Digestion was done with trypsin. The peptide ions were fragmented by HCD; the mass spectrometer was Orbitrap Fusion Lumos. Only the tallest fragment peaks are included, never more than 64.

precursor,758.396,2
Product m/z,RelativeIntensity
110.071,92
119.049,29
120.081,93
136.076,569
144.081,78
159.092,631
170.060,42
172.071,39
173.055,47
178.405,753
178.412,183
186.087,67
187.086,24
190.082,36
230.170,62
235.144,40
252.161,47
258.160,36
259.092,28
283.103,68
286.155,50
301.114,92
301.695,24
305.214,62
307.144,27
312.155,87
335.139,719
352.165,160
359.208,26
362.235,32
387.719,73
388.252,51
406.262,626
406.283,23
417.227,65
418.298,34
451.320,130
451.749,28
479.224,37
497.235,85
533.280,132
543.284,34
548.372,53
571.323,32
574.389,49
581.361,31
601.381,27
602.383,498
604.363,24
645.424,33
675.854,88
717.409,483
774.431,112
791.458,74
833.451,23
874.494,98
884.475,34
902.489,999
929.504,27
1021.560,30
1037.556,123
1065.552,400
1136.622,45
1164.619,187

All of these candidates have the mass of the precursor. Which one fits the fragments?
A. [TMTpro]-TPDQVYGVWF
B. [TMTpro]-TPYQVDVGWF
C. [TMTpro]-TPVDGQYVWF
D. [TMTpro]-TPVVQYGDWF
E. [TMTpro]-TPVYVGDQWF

C, [TMTpro]-TPVDGQYVWF.

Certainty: very strong
What each peak is:
- 902.489: b6
- 159.092: immonium W
- 406.262: b1
- 136.076: immonium Y
- 602.383: b3
- 717.409: b4
- 1065.552: b7
- 1164.619: b8
- 352.165: y2
- 1037.556: a7
- 774.431: b5
- 874.494: a6
- 120.081: immonium F
- 301.114: int(DGQ)
- 312.155: int(PVD)
- 497.235: int(PVDGQ)
- 186.087: int(GQ)
- 305.214: tag ion
- 286.155: int(VW)
- 574.389: a3
- 173.055: int(DG)
- 1136.622: a8
- 258.160: int(VW-28)
- 884.475: b6-18